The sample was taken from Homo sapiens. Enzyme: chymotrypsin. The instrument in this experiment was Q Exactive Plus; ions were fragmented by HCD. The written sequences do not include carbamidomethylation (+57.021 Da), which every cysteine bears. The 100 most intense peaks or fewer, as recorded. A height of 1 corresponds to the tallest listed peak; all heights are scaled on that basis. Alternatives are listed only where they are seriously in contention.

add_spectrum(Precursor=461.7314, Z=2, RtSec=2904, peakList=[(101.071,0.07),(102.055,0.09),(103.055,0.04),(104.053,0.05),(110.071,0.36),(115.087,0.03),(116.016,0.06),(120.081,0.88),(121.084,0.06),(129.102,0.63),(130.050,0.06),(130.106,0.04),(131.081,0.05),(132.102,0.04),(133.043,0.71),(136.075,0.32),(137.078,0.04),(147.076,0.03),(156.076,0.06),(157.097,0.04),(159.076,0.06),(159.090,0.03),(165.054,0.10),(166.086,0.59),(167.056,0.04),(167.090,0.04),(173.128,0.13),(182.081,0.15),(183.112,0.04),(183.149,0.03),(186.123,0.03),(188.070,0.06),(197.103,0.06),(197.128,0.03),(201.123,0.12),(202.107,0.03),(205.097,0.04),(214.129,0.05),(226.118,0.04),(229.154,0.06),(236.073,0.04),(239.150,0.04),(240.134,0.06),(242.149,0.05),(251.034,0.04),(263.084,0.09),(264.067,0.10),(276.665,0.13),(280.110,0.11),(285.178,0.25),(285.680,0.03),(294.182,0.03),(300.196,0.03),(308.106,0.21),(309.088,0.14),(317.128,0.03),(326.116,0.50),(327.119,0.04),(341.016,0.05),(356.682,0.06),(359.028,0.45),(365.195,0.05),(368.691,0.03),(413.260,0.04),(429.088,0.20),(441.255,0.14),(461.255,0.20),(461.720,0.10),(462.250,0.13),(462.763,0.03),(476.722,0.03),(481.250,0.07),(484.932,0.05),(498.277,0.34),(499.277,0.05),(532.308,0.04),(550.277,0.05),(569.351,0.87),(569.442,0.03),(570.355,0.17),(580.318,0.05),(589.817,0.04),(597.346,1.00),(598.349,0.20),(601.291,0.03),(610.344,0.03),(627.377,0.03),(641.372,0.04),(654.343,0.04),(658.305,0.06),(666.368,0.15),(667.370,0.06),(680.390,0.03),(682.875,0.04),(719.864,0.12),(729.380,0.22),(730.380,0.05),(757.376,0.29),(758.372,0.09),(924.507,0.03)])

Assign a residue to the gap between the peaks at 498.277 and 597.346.
It works out to 99.069, which fits valine (V) (residue mass 99.068).

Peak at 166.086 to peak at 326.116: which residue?
The peaks are 160.030 apart, matching cysteine (C) with carbamidomethylation with residue mass 160.031.

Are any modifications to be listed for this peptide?
No modification to report.

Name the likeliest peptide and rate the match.
GRVQGVCF 0.99

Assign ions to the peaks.
ion	m/z
Imm-Q	101.071
Imm-F	120.081
Imm-F 13C	121.084
Imm-C(cam)	133.043
y1	166.086
y1 13C	167.090
b2-NH3	197.103
b2	214.129
y2-H2O	308.106
internal GVC	317.128
y2	326.116
y2 13C	327.119
a4	413.260
b4	441.255
b5-NH3	481.250
b5	498.277
b5 13C	499.277
a6	569.351
a6 13C	570.355
b6-NH3	580.318
b6	597.346
b6 13C	598.349
a7	729.380
a7 13C	730.380
b7	757.376

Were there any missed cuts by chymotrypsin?
Count: 0.

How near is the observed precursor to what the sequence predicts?
The expected m/z is 461.7318, making the error -0.9 ppm.

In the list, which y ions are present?
y1 and y2.